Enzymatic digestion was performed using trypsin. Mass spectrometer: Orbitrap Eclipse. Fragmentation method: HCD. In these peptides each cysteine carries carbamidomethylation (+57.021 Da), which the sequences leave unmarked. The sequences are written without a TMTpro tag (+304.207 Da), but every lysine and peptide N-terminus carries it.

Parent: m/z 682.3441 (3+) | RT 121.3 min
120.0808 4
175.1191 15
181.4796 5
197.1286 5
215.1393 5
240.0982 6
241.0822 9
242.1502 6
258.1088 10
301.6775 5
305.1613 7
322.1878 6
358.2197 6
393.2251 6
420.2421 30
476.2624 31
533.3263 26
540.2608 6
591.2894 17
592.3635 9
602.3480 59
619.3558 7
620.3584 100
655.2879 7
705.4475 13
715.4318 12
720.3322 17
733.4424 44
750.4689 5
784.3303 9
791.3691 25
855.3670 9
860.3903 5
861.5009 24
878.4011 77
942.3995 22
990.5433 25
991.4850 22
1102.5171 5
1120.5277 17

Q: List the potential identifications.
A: {"DLSLQEISAEDM[Oxidation]AFR": "99%"}

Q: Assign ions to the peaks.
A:
m/z 120.0808: imm. F
m/z 175.1191: y1
m/z 240.0982: internal QE-H2O
m/z 242.1502: internal LQ
m/z 258.1088: internal QE
m/z 305.1613: y2-NH3
m/z 322.1878: y2
m/z 393.2251: y3
m/z 420.2421: b1
m/z 476.2624: y4-CH4SO
m/z 533.3263: b2
m/z 540.2608: y4
m/z 591.2894: y5-CH4SO
m/z 592.3635: a3
m/z 602.3480: b3-H2O
m/z 620.3584: b3
m/z 655.2879: y5
m/z 705.4475: a4
m/z 715.4318: b4-H2O
m/z 720.3322: y6-CH4SO
m/z 733.4424: b4
m/z 784.3303: y6
m/z 791.3691: y7-CH4SO
m/z 855.3670: y7
m/z 861.5009: b5
m/z 878.4011: y8-CH4SO
m/z 942.3995: y8
m/z 990.5433: b6
m/z 991.4850: y9-CH4SO
m/z 1120.5277: y10-CH4SO

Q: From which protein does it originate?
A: Ermin (Ermn, Q5EBJ4, Mus musculus), residues 96 to 110.

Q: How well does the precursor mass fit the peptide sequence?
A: -0.1 ppm, based on a calculated m/z of 682.3442.

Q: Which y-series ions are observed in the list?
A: y1, y2, y3, y4, y5, y6, y7 and y8.